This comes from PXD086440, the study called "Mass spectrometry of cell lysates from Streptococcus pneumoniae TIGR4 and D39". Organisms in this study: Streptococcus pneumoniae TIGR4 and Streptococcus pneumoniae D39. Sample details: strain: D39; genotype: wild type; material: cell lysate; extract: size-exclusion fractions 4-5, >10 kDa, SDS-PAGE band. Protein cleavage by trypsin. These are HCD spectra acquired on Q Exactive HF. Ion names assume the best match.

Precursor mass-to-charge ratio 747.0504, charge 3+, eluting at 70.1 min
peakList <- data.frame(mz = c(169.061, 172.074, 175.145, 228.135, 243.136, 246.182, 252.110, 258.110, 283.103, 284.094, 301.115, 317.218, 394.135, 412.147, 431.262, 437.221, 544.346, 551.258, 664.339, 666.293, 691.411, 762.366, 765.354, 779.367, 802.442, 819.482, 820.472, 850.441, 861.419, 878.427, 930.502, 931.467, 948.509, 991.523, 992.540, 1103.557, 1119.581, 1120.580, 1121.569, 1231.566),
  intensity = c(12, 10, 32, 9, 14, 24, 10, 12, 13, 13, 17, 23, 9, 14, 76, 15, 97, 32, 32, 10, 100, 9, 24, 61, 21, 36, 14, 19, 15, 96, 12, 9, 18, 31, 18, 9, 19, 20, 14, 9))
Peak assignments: none
Best hit: no confident match